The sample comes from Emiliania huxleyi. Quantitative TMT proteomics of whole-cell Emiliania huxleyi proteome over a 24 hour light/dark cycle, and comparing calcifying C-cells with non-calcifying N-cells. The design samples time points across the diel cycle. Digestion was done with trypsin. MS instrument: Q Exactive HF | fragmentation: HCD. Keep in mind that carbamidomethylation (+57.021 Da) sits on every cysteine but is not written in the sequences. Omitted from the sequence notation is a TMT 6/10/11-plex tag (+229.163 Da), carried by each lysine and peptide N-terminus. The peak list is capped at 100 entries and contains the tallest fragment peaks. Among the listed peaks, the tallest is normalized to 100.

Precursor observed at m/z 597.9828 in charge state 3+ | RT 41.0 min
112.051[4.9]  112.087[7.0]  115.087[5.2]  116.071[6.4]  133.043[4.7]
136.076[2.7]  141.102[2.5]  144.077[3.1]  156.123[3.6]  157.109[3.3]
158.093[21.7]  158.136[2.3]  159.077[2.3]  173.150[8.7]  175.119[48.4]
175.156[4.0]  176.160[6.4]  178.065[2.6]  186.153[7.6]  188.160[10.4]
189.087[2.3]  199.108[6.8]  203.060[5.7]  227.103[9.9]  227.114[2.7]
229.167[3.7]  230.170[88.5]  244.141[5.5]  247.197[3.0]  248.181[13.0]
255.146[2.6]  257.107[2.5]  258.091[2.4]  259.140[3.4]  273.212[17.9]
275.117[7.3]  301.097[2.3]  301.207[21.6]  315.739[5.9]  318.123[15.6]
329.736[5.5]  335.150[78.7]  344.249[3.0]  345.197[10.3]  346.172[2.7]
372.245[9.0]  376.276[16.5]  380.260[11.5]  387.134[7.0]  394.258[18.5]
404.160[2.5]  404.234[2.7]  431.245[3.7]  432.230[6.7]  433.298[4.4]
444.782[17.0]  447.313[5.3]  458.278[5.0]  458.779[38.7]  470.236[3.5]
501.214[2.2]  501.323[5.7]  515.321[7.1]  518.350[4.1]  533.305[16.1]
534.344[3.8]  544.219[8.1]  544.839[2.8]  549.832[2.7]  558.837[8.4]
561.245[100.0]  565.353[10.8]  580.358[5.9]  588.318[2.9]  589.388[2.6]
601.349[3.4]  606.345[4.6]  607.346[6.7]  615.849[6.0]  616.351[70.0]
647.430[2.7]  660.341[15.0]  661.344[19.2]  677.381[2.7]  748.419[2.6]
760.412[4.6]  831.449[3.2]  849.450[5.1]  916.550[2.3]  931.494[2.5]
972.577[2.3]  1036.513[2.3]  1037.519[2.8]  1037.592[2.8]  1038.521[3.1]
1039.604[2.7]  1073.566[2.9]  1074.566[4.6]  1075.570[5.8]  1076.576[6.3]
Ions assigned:
imm. R-NH3 112.087
imm. C(cam) 133.043
y1-H2O 157.109
y1-NH3 158.093
y1 175.119
internal PE-CO 199.108
internal PE 227.103
tag ion 230.170
a1 273.212
b1 301.207
y2-NH3 318.123
b2²⁺ 329.736
y2 335.150
internal PEC 387.134
b3²⁺ 394.258
b4²⁺ 458.779
b5²⁺ 515.321
y4-NH3 544.219
b6-H2O²⁺ 549.832
b6²⁺ 558.837
y4 561.245
b7-H2O²⁺ 607.346
b7²⁺ 616.351
b4 916.550
Top hit: AKEEISDPECR, probability 99%
Mods: only the fixed ones | Elemental formula: C69[13C]8H128N18[15N]2O26S | Error: +1.5 ppm | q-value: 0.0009 | Measured neutral mass: 1790.927 Da | Order not shown by the fragments: P8-E9
Looks chimeric with: AAYAAAAK/2 at m/z 597.87, with b2 372.245, y1 376.276, y2 447.313, y3 518.350, y4 589.388, b4 606.345, b5 677.381, b6 748.419